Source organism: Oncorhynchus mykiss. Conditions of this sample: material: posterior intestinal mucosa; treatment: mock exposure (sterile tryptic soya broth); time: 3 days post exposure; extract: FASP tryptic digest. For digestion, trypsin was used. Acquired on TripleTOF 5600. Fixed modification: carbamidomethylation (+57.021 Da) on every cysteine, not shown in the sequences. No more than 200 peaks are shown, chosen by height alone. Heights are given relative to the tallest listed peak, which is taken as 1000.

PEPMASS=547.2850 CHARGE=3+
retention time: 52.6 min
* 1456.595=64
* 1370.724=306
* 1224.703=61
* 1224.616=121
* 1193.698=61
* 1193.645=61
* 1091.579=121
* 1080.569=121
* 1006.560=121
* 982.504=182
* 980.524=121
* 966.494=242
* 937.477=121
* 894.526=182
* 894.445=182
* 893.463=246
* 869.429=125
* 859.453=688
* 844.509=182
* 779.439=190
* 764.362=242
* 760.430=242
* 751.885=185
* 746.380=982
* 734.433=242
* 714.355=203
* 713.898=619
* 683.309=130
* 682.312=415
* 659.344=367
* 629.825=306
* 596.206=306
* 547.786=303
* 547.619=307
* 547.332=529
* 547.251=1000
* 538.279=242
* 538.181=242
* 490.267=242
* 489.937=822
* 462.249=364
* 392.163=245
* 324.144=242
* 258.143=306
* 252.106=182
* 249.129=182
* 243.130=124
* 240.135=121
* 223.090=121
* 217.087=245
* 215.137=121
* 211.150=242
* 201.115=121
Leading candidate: HWPFNVISDSGRPK
Match probability: 0.90
Elemental formula: C75H110N22O20
Backbone bonds with an ion: 6 of 13
Order not shown by the fragments: P3-N5, D9-K14
Peaks accounted for: y7+ at 746.38 | y8+ at 859.45 | b5+ at 682.31 | y6+ at 659.34 | b2+ at 324.14 | b6-NH3+ at 764.36 | y13++ at 751.89 | b7+ at 894.45